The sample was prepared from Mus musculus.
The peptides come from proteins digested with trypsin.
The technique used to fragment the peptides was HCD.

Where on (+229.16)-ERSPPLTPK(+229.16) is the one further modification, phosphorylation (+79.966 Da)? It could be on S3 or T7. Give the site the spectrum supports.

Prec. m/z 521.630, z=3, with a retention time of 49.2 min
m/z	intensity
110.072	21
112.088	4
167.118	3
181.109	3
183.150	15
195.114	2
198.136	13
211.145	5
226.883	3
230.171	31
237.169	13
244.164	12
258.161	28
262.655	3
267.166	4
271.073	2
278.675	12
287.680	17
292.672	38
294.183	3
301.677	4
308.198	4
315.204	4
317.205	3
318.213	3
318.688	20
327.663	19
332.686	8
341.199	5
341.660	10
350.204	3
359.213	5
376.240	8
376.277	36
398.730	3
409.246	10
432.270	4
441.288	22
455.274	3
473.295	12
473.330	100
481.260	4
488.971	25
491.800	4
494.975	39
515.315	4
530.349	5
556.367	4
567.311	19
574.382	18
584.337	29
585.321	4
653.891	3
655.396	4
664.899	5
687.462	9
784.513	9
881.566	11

The modification must be on S3, not on T7, to fit y6++ at 441.288, y3 at 574.382 and y6 at 881.566. It sits on S3: (+229.16)-ERS(+79.97)PPLTPK(+229.16).

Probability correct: 0.99
Annotation: y2 = 473.330, b3-H3PO4++ = 292.672, y1 = 376.277, whole tag = 230.171, b3-H3PO4 = 584.337, b2++ = 258.161, precursor-H3PO4+++ = 488.971, y6++ = 441.288, y3 = 574.382, internal-PL-CO = 183.150, y2++ = 237.169, y6 = 881.566, internal-PPLT = 409.246, b3++ = 341.660, y5 = 784.513, y4 = 687.462, b4-H3PO4++ = 341.199, b1 = 359.213, internal-PL = 211.145, internal-PPL = 308.198, b2 = 515.315, Imm-R-NH3 = 112.088, y3-H2O = 556.367, internal-PP-CO = 167.118, internal-PP = 195.114